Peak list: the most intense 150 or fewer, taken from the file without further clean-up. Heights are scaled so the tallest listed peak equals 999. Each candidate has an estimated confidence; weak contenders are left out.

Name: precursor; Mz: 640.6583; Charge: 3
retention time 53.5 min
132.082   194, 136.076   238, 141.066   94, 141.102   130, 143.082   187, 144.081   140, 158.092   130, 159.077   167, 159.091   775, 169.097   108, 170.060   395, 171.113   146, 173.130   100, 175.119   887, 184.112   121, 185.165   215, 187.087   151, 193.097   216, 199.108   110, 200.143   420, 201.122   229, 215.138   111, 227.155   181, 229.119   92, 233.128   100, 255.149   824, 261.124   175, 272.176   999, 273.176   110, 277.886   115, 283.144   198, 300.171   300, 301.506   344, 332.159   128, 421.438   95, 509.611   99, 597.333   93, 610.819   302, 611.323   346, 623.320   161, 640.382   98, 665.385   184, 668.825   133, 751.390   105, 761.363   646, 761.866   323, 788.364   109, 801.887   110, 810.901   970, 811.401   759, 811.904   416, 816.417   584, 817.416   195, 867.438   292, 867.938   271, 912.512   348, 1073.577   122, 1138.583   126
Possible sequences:
1. WLVGEDTFRPPYFHR (0.90)
PTMs: none | Formula: C92H126N24O22 | Intensity explained: 57% | Observed mass: 1918.953 Da
Fragment assignments: 272.18 a2; 810.90 y13++; 175.12 y1; 159.09 imm(W); 811.40 y13++ 13C; 761.36 y12++; 816.42 y6; 811.90 y13++ 13C2; 611.32 y9++ 13C; 761.87 y12++ 13C; 610.82 y9++; 300.17 b2; 867.44 y14++; 867.94 y14++ 13C; 136.08 imm(Y); 817.42 y6 13C; 261.12 internal-PY; 158.09 y1-NH3; 273.18 a2 13C; 801.89 y13-H2O++; 233.13 internal-PY-CO

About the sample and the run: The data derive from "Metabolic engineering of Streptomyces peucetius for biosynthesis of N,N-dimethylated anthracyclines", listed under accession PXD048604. The sample comes from Streptomyces peucetius subsp. caesius. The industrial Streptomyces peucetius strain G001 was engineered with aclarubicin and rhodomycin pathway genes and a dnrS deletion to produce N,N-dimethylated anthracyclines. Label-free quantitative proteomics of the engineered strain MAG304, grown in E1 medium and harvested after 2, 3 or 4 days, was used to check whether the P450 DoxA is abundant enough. Protease: trypsin. MS instrument: Q Exactive HF | fragmentation: HCD.